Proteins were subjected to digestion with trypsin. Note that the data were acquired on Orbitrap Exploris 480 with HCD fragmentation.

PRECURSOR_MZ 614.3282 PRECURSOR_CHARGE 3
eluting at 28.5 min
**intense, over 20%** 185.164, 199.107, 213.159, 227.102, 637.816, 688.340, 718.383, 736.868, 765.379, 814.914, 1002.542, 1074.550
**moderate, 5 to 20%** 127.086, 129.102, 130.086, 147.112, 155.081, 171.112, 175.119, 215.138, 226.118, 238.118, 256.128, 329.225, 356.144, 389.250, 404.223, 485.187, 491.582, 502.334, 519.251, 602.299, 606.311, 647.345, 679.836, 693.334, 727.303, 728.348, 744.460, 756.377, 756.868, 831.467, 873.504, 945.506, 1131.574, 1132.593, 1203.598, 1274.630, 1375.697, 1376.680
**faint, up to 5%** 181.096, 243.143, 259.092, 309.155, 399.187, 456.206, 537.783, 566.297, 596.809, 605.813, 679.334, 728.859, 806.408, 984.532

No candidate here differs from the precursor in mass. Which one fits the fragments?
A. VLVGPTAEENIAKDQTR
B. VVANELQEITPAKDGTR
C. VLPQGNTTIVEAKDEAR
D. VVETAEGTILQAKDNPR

VLVGPTAEENIAKDQTR, candidate A.

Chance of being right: 0.99
Assigned peaks:
ion	m/z
int. GP-CO	127.09
int. GP	155.08
int. PT-CO	171.11
y(1)	175.12
int. PT-H2O	181.10
a(2)	185.16
int. PT	199.11
b(2)	213.16
int. GPT-H2O	238.12
int. GPT	256.13
int. EE	259.09
int. PTAE	399.19
y(3)	404.22
y(4)	519.25
y(9)++	537.78
y(10)++	602.30
y(11)++	637.82
y(5)	647.35
y(12)-H2O++	679.33
y(12)-H2O++ isotope	679.84
y(12)++	688.34
y(6)	718.38
y(13)-NH3++	728.35
y(13)++	736.87
y(14)-H2O++	756.38
y(14)-NH3++	756.87
y(14)++	765.38
y(15)++	814.91
y(7)	831.47
y(8)	945.51
y(9)	1074.55
y(10)	1203.60
y(11)	1274.63